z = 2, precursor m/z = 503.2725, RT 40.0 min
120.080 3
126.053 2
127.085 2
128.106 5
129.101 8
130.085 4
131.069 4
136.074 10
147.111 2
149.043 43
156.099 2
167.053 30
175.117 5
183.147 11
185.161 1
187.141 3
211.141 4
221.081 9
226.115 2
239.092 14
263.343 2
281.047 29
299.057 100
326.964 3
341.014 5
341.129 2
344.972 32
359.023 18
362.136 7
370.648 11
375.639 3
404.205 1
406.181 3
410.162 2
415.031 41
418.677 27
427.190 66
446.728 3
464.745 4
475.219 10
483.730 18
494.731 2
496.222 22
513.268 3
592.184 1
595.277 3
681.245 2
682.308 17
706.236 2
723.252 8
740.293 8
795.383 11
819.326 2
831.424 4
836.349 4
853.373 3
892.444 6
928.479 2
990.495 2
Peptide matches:
1) IPLSGSFER (90%)
Modifications: none
Precursor mass error: +1.3 ppm
Backbone bonds with an ion: 5 of 8
Observed mass: 1004.530 Da
Order taken from the database: G5-E8
Labelled peaks: 682.308 [y_6]; 795.383 [y_7]; 183.147 [a_2]; 892.444 [y_8]; 175.117 [y_1]; 211.141 [b_2]; 831.424 [b_8]; 120.080 [Imm-F]; 446.728 [y_8 2+]; 595.277 [y_5]

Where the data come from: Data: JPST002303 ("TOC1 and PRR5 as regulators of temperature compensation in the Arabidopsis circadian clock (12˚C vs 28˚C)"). Organism of origin: Arabidopsis thaliana. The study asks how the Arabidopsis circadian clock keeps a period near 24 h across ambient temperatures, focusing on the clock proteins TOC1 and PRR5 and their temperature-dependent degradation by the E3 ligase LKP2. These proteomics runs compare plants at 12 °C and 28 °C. The digesting enzyme was trypsin. Instrument: Orbitrap Exploris 480, HCD.